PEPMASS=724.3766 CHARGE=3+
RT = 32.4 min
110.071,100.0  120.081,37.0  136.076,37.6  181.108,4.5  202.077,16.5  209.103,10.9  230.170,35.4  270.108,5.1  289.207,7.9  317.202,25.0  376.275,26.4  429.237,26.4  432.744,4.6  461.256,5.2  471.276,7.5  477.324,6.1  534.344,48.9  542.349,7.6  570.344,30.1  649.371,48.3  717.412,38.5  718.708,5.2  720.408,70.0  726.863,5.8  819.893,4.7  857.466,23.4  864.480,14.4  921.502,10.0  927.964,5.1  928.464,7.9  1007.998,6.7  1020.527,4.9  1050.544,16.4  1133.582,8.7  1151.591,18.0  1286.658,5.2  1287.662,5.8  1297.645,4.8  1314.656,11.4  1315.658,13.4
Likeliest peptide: (tmt)-SPGVFFGQ(deam)TYHAN(deam)GTK(tmt) - near certain, 99%
PTMs: a TMT 6/10/11-plex tag on the N-terminus, deamidation on Q8, deamidation on N13 and a TMT 6/10/11-plex tag on K16
Molecular formula: C94[13C]8H149N21[15N]2O29
Matched intensity: 93%
Bond coverage: 14 of 15
Order not shown by the fragments: P2-G3
Labelled peaks: 110.071: Imm-H, 120.081: Imm-F, 136.076: Imm-Y, 181.108: HA-CO internal, 209.103: HA internal, 230.170: whole tag, 289.207: a1, 317.202: b1, 376.275: y1, 429.237: y6(2+), 471.276: b3, 477.324: y2, 534.344: y3, 542.349: a4, 570.344: b4, 649.371: y4, 717.412: b5, 718.708: precursor-NH3(3+), 720.408: y5, 857.466: y6, 864.480: b6, 921.502: b7, 927.964: y15(2+), 928.464: y15(2+) 13C, 1020.527: y7, 1050.544: b8, 1133.582: b9-H2O, 1151.591: b9, 1286.658: a10, 1287.662: a10 13C, 1314.656: b10, 1315.658: b10 13C

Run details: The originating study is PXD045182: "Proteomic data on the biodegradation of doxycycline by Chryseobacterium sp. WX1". The sample originates from Chryseobacterium sp. P567. The sample: strain: WX1; material: cells; time: 24 h; medium: doxycycline degradation medium. For digestion, trypsin was used. Tandem mass spectra were obtained on Orbitrap Exploris 480 by means of HCD fragmentation.